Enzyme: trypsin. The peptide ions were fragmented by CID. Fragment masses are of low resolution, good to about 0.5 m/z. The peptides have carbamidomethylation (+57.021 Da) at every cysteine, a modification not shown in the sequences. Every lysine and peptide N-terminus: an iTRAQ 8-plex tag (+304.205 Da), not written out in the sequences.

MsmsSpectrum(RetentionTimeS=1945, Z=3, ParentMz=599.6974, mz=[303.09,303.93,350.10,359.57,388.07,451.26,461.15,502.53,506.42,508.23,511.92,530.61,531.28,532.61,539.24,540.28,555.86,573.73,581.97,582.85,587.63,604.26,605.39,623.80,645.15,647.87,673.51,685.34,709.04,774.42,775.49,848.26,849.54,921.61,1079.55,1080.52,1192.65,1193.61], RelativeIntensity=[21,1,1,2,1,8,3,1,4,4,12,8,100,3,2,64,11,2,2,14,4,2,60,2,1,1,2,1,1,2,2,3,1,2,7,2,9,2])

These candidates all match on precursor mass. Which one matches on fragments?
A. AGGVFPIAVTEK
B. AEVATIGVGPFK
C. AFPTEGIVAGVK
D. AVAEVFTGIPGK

Answer: D (AVAEVFTGIPGK).

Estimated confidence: very high
What each peak is:
* 303.09 = y3²⁺
* 451.26 = y1
* 461.15 = b6²⁺
* 508.23 = y2
* 511.92 = b7²⁺
* 531.28 = b8-H2O²⁺
* 540.28 = b8²⁺
* 605.39 = y3
* 774.42 = b5
* 1079.55 = b8
* 1080.52 = b8+i
* 1192.65 = b9
* 1193.61 = b9+i